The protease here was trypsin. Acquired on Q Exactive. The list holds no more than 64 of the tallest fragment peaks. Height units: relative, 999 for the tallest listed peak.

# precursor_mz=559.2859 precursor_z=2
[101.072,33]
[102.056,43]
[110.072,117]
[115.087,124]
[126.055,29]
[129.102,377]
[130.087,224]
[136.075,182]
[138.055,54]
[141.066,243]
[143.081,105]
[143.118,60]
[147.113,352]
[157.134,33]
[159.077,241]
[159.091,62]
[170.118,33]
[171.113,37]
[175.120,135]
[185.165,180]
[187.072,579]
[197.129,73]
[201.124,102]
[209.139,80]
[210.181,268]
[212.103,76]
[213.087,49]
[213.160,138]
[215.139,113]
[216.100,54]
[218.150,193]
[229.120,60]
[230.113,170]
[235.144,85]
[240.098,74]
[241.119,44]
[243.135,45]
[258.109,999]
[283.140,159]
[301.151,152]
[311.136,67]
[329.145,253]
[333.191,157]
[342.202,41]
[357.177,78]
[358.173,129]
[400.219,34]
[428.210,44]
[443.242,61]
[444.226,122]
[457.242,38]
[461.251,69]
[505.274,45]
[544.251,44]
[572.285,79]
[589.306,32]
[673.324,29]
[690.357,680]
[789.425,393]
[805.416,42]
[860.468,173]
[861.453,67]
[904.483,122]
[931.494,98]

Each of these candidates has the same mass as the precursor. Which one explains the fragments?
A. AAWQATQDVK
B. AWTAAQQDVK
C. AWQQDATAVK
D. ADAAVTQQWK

Final answer: D, ADAAVTQQWK. Matched b and y ion counts: 3 for A, 1 for B, 1 for C and 12 for D.

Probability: 99%
Peak identities:
258.109,b3
690.357,y5
187.072,b2
789.425,y6
129.102,y1-H2O
147.113,y1
329.145,b4
159.077,a2
130.087,y1-NH3
860.468,y7
230.113,a3
333.191,y2
301.151,a4
358.173,int(TQQ)
115.087,int(AA-CO)
444.226,y3-NH3
143.081,int(AA)
201.124,int(VT)
931.494,y8
572.285,y4-NH3
357.177,int(DAAV)
240.098,b3-H2O
461.251,y3
311.136,b4-H2O
159.091,imm W
443.242,y3-H2O
143.118,int(AV-CO)
544.251,int(TQQW)
428.210,b5
457.242,y8-H2O^2
171.113,int(AV)
400.219,a5
101.072,imm Q
589.306,y4
673.324,y5-NH3